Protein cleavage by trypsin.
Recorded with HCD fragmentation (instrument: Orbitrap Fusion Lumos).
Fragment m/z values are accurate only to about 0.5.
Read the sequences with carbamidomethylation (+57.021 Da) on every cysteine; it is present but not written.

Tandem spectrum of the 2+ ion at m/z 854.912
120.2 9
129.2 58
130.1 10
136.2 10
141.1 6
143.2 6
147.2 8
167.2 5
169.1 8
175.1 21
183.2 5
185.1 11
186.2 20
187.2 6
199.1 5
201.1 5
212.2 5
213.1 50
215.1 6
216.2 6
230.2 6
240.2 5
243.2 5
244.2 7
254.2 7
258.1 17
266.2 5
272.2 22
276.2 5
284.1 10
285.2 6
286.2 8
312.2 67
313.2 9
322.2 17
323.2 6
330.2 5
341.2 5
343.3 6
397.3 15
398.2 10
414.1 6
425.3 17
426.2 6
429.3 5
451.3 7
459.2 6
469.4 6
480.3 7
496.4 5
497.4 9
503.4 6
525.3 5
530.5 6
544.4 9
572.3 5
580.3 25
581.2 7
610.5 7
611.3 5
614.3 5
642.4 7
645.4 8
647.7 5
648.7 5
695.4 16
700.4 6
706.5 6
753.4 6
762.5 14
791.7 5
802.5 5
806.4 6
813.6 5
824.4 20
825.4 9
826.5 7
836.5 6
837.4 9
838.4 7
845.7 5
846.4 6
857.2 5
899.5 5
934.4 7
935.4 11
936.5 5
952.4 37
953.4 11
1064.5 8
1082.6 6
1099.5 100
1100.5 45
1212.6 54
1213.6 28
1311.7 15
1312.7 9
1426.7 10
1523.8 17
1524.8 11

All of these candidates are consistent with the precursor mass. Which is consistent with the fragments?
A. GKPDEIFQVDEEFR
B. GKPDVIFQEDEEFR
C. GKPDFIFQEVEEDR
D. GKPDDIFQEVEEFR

Answer: B

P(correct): 99%
Marked peaks:
120.2	imm. F
169.1	b2-NH3+
175.1	y1+
186.2	b2+
266.2	b3-NH3+
322.2	y2+
398.2	b4+
451.3	y3+
469.4	a5+
480.3	b5-NH3+
497.4	b5+
580.3	y4+
581.2	y4+ isotope
610.5	b6+
695.4	y5+
762.5	y12++
806.4	y6-H2O+
824.4	y6+
825.4	y6+ isotope
934.4	y7-H2O+
935.4	y7-NH3+
936.5	y7-NH3+ isotope
952.4	y7+
953.4	y7+ isotope
1099.5	y8+
1100.5	y8+ isotope
1212.6	y9+
1213.6	y9+ isotope
1311.7	y10+
1312.7	y10+ isotope
1426.7	y11+
1523.8	y12+
1524.8	y12+ isotope